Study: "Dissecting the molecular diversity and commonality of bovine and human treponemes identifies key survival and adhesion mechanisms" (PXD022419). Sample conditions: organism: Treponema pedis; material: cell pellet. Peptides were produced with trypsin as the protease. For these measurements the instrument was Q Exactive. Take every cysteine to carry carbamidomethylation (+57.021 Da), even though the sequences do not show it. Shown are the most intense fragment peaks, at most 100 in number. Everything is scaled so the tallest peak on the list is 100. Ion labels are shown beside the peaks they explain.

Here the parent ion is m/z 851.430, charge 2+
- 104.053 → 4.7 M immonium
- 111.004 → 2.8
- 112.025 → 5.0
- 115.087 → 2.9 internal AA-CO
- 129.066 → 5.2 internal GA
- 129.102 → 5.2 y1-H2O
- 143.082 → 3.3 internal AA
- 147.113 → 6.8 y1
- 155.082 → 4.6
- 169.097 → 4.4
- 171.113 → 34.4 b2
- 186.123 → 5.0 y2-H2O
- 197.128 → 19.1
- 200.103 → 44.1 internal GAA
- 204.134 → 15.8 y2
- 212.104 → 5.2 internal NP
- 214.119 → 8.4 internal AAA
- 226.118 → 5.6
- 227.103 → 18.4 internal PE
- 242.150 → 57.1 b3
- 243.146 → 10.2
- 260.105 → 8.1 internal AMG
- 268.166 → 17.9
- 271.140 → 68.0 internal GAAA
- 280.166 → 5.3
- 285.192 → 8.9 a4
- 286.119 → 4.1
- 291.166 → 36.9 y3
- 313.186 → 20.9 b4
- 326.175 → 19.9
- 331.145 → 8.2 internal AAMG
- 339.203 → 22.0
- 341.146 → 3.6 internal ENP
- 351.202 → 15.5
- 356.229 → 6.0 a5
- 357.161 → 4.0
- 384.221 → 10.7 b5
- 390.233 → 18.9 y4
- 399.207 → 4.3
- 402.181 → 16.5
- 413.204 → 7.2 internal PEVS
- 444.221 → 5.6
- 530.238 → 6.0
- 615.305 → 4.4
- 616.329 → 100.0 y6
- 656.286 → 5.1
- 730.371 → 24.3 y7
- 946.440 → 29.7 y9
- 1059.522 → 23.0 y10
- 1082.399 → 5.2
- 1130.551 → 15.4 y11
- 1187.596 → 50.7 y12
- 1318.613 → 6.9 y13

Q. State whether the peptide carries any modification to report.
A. No modification to report.

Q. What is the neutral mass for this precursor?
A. Take the m/z, subtract 1.00728, multiply what remains by 2, and you get 1700.845 Da.

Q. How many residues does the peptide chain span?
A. A total of 18 residues.

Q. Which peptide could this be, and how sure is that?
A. IGAAAMGALSENPEVSGK
Posterior probability: 99%

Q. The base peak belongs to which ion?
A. You are looking at y6 at m/z 616.329, which corresponds to the last 6 residues (PEVSGK), charge 1+.

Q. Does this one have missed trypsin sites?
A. No.

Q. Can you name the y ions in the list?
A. y1, y2, y3, y4, y6, y7, y9, y10, y11, y12 and y13.

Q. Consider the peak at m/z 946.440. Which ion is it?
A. The signal at m/z 946.440 corresponds to y9, namely the last 9 residues (SENPEVSGK), charge 1+.